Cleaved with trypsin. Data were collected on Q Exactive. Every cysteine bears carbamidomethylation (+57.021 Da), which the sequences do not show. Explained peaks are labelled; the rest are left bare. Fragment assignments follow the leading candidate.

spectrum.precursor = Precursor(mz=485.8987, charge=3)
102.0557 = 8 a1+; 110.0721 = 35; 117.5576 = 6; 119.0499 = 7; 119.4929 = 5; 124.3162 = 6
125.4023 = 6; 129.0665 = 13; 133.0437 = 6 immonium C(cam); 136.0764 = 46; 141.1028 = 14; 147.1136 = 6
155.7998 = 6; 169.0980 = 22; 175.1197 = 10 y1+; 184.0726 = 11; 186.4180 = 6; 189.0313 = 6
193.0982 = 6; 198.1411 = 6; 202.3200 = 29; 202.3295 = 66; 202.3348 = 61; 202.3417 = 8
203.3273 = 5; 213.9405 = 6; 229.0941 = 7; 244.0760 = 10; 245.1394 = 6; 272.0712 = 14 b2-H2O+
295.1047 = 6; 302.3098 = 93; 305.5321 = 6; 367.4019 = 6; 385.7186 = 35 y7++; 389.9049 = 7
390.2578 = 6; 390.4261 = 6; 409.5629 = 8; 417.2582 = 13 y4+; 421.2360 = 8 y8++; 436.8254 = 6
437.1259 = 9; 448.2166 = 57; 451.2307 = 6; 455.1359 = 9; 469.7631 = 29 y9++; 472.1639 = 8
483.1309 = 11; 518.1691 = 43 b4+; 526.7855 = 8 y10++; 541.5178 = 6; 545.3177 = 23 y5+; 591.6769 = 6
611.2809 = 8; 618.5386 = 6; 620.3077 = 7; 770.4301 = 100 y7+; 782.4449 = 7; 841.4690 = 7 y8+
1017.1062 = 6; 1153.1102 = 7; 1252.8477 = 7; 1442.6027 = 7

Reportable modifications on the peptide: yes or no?
No, nothing to report.

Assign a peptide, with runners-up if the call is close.
1) ECNNPAPQQGGKR, probability 0.99